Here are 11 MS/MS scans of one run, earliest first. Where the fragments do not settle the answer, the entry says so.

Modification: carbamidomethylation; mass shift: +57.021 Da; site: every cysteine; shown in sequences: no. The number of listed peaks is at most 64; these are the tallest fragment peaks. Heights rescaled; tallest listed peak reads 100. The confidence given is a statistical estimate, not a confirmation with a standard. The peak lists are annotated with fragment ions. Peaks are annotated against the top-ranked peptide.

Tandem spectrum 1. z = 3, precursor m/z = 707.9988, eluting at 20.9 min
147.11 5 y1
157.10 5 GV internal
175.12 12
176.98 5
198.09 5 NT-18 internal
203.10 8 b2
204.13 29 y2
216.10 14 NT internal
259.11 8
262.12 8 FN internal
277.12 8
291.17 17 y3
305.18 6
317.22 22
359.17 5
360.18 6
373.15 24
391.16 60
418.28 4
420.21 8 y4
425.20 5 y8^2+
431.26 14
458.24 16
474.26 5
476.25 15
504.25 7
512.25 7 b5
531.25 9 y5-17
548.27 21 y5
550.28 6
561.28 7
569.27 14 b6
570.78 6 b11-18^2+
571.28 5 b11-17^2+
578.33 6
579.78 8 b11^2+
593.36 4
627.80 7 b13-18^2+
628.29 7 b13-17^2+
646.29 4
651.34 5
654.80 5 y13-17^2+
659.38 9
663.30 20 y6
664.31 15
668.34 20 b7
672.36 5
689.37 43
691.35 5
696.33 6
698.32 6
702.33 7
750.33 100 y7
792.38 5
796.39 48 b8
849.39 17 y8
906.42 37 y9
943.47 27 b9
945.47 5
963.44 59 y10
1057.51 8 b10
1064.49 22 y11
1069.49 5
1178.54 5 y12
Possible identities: {"TTTAHGVQFNTGGVSDQESGK isolated at M+1": 0.99}
Chemical formula: C87H137N27O35; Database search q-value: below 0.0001; Neutral mass: 2120.975 Da (M+1 peak)

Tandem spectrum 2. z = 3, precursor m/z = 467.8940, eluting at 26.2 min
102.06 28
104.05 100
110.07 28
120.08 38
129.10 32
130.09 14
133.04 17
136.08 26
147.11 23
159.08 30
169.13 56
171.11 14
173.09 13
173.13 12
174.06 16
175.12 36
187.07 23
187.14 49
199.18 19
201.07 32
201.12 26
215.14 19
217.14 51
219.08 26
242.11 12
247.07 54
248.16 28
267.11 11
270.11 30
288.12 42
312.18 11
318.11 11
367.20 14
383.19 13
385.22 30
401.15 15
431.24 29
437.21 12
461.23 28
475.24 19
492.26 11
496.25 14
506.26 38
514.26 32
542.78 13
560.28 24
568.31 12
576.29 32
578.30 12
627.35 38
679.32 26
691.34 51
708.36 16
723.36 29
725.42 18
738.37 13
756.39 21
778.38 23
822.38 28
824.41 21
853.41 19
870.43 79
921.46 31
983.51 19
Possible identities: no confident match
Neutral mass: 1400.660 Da

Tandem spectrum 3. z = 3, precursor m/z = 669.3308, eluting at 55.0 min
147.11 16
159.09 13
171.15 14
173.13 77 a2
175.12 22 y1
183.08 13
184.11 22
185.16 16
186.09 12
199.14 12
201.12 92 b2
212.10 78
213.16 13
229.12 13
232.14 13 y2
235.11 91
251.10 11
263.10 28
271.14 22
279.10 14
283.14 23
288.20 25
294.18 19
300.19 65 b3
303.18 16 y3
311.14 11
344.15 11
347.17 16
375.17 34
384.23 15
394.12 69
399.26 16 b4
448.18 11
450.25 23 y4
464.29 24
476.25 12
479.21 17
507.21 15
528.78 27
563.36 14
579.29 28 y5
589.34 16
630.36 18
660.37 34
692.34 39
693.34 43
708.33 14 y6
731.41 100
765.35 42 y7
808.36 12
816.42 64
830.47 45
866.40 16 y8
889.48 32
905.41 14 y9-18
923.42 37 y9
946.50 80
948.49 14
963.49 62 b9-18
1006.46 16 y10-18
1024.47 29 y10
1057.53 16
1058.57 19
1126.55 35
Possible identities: {"SLVVFYGSQTGTGEEFAGR isolated at M+1": 0.99}
Chemical formula: C89H133N23O30; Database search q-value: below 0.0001; Neutral mass: 2004.971 Da (M+1 peak)

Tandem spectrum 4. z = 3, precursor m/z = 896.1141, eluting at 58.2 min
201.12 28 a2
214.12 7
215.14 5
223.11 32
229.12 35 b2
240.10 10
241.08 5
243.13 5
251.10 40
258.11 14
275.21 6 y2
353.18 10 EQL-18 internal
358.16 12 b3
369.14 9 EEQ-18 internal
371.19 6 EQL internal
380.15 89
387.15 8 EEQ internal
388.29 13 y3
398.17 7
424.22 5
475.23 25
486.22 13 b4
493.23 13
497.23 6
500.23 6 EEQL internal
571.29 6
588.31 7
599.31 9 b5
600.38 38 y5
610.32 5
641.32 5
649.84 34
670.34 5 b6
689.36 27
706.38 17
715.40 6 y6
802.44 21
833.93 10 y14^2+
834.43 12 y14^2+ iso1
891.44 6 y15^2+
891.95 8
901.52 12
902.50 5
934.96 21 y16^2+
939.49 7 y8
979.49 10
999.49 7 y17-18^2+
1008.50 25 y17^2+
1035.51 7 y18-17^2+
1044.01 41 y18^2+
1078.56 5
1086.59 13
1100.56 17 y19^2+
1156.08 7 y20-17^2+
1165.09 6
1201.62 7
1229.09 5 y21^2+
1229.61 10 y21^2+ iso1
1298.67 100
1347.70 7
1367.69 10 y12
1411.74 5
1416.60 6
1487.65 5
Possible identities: {"VEEQLAFSDWINSNLSHDPDLKK isolated at M+1": 0.99}
Chemical formula: C119H181N31O40; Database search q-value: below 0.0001; Neutral mass: 2685.320 Da (M+1 peak)

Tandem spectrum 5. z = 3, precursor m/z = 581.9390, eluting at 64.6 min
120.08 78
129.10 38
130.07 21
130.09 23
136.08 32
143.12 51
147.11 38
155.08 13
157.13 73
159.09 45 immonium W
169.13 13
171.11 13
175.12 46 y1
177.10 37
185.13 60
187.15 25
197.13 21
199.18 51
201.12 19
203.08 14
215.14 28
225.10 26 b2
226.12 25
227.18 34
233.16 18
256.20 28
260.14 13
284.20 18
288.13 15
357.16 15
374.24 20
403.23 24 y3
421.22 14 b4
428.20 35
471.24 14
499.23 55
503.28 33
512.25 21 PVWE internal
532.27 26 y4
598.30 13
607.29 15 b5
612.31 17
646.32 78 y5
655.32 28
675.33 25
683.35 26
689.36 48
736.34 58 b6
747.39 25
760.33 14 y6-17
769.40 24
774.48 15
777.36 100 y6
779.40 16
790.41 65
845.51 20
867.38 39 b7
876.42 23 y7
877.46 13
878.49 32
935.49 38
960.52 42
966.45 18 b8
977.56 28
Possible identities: {"SHPVWEMVMNELDR isolated at M+1": 0.99}
Chemical formula: C75H115N21O23S2; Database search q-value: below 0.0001; Neutral mass: 1742.795 Da (M+1 peak)

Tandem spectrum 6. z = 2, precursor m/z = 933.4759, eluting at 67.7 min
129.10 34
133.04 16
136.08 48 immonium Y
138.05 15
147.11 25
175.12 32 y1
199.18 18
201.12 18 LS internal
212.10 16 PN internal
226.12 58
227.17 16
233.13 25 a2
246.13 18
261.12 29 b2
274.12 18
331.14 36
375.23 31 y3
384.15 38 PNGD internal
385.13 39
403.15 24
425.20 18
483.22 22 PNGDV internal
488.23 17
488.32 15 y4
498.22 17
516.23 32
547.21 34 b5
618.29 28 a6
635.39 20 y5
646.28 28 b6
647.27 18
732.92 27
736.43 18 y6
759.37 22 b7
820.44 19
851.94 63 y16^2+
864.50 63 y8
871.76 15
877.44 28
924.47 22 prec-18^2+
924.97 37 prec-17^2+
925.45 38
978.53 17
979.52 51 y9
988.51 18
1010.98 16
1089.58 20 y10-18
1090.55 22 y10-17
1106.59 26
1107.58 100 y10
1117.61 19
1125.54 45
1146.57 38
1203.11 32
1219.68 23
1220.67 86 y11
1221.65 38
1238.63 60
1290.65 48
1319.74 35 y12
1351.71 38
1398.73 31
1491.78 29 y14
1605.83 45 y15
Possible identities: {"YPNGDVIQN(deam)GATFLSIR": 0.99}
Chemical formula: C83H128N22O27; Mass error: +2.8 ppm; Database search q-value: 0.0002; Neutral mass: 1864.937 Da

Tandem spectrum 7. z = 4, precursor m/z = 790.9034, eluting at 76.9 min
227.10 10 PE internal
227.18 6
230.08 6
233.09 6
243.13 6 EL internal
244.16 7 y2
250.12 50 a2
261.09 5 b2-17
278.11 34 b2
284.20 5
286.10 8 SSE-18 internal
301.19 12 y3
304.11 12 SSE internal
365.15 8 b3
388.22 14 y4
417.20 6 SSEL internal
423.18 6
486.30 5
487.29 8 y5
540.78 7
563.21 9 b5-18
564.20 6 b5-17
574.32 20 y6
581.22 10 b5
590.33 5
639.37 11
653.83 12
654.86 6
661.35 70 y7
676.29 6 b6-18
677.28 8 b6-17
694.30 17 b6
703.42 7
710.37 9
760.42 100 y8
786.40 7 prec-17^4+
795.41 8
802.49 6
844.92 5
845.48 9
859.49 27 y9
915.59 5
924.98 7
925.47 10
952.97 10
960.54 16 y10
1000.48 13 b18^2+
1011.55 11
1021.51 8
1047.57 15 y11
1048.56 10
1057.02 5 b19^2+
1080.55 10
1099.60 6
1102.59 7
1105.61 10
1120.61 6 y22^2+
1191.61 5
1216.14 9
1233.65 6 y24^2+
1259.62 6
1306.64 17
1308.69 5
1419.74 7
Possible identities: {"NYSSELPEPIFSHNVGLDLSTVVSSVSGPK isolated at M+1": 0.99}
Chemical formula: C140H219N35O48; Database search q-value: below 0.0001; Neutral mass: 3159.584 Da (M+1 peak)

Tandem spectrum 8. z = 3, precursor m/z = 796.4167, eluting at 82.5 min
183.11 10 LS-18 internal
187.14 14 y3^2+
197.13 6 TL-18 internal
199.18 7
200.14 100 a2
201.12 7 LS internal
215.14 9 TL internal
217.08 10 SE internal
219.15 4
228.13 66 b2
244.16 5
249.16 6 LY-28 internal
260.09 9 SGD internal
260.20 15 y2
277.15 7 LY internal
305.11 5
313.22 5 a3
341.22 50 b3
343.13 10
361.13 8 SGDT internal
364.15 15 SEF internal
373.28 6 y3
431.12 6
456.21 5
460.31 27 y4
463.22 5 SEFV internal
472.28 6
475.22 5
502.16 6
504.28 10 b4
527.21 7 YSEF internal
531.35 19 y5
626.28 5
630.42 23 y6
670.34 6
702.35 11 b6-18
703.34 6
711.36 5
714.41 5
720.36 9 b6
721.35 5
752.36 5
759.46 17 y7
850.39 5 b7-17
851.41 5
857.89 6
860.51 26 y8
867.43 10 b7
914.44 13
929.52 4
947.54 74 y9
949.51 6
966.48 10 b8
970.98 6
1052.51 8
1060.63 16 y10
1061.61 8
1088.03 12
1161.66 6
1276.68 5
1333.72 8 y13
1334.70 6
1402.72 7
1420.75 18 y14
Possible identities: {"NILYSEFVSGDTLSTEVASIIK isolated at M+1": 0.99}
Chemical formula: C107H172N24O37; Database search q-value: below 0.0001; Neutral mass: 2386.228 Da (M+1 peak)

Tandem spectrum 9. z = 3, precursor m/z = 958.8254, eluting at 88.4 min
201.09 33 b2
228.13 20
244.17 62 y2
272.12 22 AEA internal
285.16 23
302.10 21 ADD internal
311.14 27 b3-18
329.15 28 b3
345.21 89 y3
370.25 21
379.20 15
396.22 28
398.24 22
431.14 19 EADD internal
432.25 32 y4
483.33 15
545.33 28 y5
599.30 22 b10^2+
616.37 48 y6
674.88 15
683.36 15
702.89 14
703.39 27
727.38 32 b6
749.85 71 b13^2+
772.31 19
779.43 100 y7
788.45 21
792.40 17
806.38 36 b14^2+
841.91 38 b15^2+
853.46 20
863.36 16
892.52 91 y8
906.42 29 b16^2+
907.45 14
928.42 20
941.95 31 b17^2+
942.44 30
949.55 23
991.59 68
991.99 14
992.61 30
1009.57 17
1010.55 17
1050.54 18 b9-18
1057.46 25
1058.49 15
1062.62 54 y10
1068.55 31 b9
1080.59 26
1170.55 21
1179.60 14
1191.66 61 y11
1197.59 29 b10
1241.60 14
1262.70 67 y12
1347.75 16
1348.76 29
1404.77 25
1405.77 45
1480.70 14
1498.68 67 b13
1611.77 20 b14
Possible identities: {"EAQIERPMLEADDIAEAVLYALSTPK isolated at M+1": 0.99}
Chemical formula: C126H205N31O43S; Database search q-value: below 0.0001; Neutral mass: 2873.454 Da (M+1 peak)

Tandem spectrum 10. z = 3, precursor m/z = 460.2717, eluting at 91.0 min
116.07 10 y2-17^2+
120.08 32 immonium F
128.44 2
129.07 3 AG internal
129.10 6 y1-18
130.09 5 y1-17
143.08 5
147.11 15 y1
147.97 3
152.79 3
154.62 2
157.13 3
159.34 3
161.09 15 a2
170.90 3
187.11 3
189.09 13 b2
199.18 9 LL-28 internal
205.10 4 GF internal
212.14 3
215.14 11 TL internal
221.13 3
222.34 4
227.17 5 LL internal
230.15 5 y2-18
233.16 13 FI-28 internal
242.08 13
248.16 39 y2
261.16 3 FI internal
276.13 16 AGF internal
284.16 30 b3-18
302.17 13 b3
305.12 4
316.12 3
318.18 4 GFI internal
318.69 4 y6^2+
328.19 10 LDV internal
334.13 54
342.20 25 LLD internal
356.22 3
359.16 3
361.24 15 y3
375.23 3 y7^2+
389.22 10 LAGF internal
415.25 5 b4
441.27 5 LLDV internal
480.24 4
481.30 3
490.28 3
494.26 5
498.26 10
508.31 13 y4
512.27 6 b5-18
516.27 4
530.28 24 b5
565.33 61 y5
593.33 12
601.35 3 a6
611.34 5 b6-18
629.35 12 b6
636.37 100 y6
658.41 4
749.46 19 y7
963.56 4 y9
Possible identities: {"STLLDVLAGFITK isolated at M+1": 0.99}
Chemical formula: C64H108N14O19; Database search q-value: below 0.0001; Neutral mass: 1377.793 Da (M+1 peak)

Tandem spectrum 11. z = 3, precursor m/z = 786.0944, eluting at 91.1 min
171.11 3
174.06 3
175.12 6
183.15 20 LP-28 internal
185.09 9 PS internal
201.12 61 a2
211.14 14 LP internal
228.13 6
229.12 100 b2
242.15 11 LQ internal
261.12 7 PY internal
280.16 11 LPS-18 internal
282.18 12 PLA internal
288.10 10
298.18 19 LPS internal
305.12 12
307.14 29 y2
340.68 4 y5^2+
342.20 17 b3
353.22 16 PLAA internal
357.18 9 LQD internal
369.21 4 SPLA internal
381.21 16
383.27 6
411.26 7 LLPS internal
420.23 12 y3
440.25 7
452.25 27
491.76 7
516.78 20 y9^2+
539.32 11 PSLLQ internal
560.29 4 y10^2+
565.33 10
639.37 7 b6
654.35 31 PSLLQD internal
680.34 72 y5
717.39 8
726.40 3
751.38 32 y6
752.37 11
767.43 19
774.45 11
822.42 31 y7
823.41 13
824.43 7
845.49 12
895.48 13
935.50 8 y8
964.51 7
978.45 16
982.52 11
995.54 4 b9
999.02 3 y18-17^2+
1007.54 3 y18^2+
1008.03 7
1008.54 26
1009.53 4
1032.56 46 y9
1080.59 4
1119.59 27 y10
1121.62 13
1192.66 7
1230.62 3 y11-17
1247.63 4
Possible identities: {"DLLPSLLQDLQSPLAAPYICK isolated at M+1": 0.98}
Chemical formula: C107H175N25O32S; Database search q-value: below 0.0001; Neutral mass: 2355.261 Da (M+1 peak)

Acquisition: This sample is of Psylliodes chrysocephalus origin. The sample: material: whole body, adult females (pool of 4). The enzyme used for digestion was trypsin. Instrument and fragmentation method: Q Exactive, HCD.